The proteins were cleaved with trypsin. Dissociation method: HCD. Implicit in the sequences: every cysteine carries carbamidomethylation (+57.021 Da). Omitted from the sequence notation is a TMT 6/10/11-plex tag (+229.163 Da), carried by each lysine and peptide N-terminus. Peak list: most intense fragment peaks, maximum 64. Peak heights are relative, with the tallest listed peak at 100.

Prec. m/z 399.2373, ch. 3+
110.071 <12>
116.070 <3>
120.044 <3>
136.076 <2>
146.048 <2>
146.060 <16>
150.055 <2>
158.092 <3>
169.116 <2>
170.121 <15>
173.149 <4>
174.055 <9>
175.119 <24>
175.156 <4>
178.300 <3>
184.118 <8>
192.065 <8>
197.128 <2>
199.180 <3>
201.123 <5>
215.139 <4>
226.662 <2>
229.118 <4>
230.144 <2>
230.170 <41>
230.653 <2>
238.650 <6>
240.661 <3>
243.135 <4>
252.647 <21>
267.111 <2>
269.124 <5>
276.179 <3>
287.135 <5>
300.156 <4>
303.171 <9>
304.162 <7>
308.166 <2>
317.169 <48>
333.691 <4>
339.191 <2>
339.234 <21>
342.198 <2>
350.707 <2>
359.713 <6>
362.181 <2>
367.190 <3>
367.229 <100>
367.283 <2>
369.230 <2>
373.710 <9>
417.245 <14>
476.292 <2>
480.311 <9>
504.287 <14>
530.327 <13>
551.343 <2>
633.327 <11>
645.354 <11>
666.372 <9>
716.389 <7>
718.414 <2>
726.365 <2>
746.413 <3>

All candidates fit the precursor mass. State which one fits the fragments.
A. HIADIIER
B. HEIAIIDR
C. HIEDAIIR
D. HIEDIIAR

A: HIADIIER. The b and y ion matches total 14 for A, 3 for B, 6 for C and 6 for D.

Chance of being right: 99%
Fragment annotation: {"110.07": "immonium H", "158.09": "y1-NH3", "175.12": "y1", "184.12": "b1++", "201.12": "internal DI-CO", "215.14": "internal IE-CO", "229.12": "internal DI", "230.17": "whole tag", "240.66": "b2++", "243.14": "internal IE", "276.18": "b3++", "287.14": "y2-NH3", "300.16": "internal IAD", "304.16": "y2", "333.69": "b4++", "339.23": "a1", "342.20": "internal DII", "367.23": "b1", "417.25": "y3", "480.31": "b2", "530.33": "y4", "551.34": "b3", "645.35": "y5", "666.37": "b4", "716.39": "y6"}